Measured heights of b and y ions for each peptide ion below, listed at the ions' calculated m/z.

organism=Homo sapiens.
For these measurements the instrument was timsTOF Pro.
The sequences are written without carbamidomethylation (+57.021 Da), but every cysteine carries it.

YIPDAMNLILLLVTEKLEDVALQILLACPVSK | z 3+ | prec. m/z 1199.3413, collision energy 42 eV
1396.334 55 y25 2+,
1355.261 100 b24 2+,
1241.729 69 y11,
1234.690 99 b22 2+,
1178.148 83 b21 2+,
1144.607 97 b10,
1128.645 69 y10,
1000.586 55 y9,
887.502 91 y8,
661.334 94 y6,
590.297 91 y5,
430.266 77 y4,
277.155 27 b2,
234.145 52 y2

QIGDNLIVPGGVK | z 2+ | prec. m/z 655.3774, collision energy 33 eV
1068.605 9 y11,
1011.583 13 y10,
896.556 22 y9,
853.478 16 b8,
782.513 22 y8,
754.409 14 b7,
669.429 36 y7,
641.325 8 b6,
556.345 9 y6,
528.241 15 b5,
457.277 100 y5,
414.198 23 b4,
360.224 32 y4,
299.171 12 b3,
242.150 2 b2

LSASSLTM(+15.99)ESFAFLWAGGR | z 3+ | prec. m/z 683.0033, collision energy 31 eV
1241.572 100 b12,
1024.536 35 y9,
877.468 59 y8,
806.431 24 y7,
660.356 65 b7,
659.362 45 y6,
546.278 57 y5,
360.199 61 y4

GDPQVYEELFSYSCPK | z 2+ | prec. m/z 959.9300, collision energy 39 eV
1521.693 17 y12,
1515.664 6 b13,
1422.625 23 y11,
1265.568 8 b11,
1259.561 14 y10,
1178.536 16 b10,
1130.519 14 y9,
1031.468 25 b9,
1001.476 21 y8,
918.384 17 b8,
888.392 26 y7,
789.341 26 b7,
741.324 60 y6,
660.299 20 b6,
654.292 5 y5,
497.235 100 b5,
491.228 19 y4,
404.196 26 y3,
398.167 23 b4,
270.108 30 b3,
244.166 18 y2

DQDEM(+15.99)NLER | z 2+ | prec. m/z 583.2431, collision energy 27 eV
991.367 26 b8,
922.393 100 y7,
807.367 6 y6,
678.324 12 y5,
531.289 59 y4

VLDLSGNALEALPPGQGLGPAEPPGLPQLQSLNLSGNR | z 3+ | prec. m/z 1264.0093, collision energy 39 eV
1297.688 60 y26 2+,
1196.652 81 b12,
883.488 73 b9,
845.965 100 y16 2+,
660.342 95 y6

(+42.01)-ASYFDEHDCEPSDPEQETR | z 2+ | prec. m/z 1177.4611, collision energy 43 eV
1058.475 34 y9,
1007.374 50 b8,
874.390 35 y7,
759.363 63 y6,
755.288 60 b6,
626.246 100 b5

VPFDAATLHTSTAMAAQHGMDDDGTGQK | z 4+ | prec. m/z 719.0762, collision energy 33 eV
1430.596 6 y14,
1160.464 16 y11,
1137.000 27 y22 2+,
1086.476 36 y21 2+,
1029.934 33 y20 2+,
1023.405 15 y10,
966.383 8 y9,
961.404 73 y19 2+,
954.457 15 b19 2+,
952.489 25 b9,
910.881 42 y18 2+,
867.365 77 y17 2+,
835.343 51 y8,
816.841 27 y16 2+,
815.430 24 b8,
793.388 20 b16 2+,
781.322 36 y15 2+,
722.350 31 b14 2+,
720.316 100 y7,
715.802 85 y14 2+,
702.346 4 b7,
680.283 52 y13 2+,
656.830 62 b13 2+,
644.765 28 y12 2+,
605.289 20 y6,
601.298 31 b6,
580.735 32 y11 2+,
527.272 35 b10 2+,
512.206 25 y10 2+,
490.262 32 y5,
476.748 24 b9 2+,
459.224 19 b4,
332.193 33 y3